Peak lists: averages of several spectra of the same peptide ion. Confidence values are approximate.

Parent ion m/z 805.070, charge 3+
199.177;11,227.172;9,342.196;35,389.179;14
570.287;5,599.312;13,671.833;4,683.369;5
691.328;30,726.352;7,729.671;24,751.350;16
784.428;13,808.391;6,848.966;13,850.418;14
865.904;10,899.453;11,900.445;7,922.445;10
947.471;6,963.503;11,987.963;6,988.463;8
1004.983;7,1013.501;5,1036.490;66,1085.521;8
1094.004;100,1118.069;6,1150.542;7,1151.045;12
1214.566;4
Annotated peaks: 389.18 is y3, 599.31 is y5, 784.43 is y7, 899.45 is y8, 1085.52 is y9, 1214.57 is y10, 671.83 is y11++, 808.39 is y13++, 865.90 is y14++, 922.45 is y15++, 987.96 is y16++, 1036.49 is y17++, 691.33 is y17+++, 1094.00 is y18++, 729.67 is y18+++, 1150.54 is y19++, 227.17 is b2, 342.20 is b3, 570.29 is b5, 683.37 is b6, 1118.07 is b19++, 199.18 is a2, 900.45 is y8 isotope, 988.46 is y16++ isotope, 1151.05 is y19++ isotope
Interpretation: LIDPMLDC[Carbamidomethyl]LKEWDGKPLPIC[Carbamidomethyl], confident
Elemental formula: C108H173N25O31S3
Bonds covered: 15 of 19
Order not shown by the fragments: C8-L9, G14-K15, P16-L17, P18-I19

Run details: The sample was obtained from Zea mays. MS/MS fragmentation: CID.